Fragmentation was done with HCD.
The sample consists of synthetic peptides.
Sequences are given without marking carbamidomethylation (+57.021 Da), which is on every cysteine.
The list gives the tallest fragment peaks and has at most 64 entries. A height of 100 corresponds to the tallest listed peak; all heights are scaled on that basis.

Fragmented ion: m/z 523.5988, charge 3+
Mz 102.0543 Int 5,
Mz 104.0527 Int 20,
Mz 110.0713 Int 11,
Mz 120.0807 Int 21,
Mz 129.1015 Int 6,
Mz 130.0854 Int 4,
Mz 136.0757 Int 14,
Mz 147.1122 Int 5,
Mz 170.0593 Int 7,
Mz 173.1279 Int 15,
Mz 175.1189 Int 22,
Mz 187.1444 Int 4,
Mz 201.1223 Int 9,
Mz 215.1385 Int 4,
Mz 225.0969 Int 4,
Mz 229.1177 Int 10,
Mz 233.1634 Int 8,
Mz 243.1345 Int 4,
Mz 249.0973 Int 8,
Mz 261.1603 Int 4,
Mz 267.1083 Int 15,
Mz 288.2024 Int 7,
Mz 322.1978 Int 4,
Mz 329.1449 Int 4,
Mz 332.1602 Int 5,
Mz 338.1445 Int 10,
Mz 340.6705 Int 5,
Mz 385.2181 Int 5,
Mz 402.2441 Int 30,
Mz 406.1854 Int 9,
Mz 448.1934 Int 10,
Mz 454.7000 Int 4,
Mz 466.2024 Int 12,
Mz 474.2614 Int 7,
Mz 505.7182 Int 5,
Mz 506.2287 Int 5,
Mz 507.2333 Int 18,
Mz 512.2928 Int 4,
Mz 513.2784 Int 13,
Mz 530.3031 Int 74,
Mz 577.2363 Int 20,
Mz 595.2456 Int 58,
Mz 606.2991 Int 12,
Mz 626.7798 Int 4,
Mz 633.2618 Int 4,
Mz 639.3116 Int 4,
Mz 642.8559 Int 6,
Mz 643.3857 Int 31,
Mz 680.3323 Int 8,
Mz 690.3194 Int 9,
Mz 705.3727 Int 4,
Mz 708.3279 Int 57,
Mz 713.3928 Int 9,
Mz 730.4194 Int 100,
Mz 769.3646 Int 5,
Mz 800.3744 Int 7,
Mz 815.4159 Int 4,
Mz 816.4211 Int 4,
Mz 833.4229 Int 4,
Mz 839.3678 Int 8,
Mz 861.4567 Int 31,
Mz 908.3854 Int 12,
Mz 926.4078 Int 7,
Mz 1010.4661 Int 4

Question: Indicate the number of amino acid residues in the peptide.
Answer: A total of 13 residues.

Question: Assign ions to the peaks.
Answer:
a1: 102.0543
immonium M: 104.0527
immonium H: 110.0713
int. SL-CO: 173.1279
y1: 175.1189
int. SL: 201.1223
int. EL-CO: 215.1385
int. EL: 243.1345
b2-H2O: 249.0973
b2: 267.1083
y2: 288.2024
y5 2+: 322.1978
int. AQE: 329.1449
int. LMS: 332.1602
b3: 338.1445
y3-NH3: 385.2181
y3: 402.2441
b4-H2O: 448.1934
b8-H2O 2+: 454.7000
b4: 466.2024
y4-H2O: 512.2928
y4-NH3: 513.2784
y4: 530.3031
b5-H2O: 577.2363
b5: 595.2456
y5: 643.3857
a6: 680.3323
b6-H2O: 690.3194
b6: 708.3279
y6-NH3: 713.3928
y6: 730.4194
b7: 839.3678
y7: 861.4567
b8-H2O: 908.3854
b8: 926.4078

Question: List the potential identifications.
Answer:
1. EHAQELMSLQNLR	0.99

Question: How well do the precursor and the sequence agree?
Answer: Error -2.0 ppm vs. calculated m/z 523.5998.

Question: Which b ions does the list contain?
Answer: b2, b3, b4, b5, b6, b7 and b8.

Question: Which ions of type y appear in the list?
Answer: y1, y2, y3, y4, y5, y6 and y7.

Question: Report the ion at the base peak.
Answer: m/z 730.4194 is identified as y6, representing the last 6 residues (SLQNLR), charge 1+.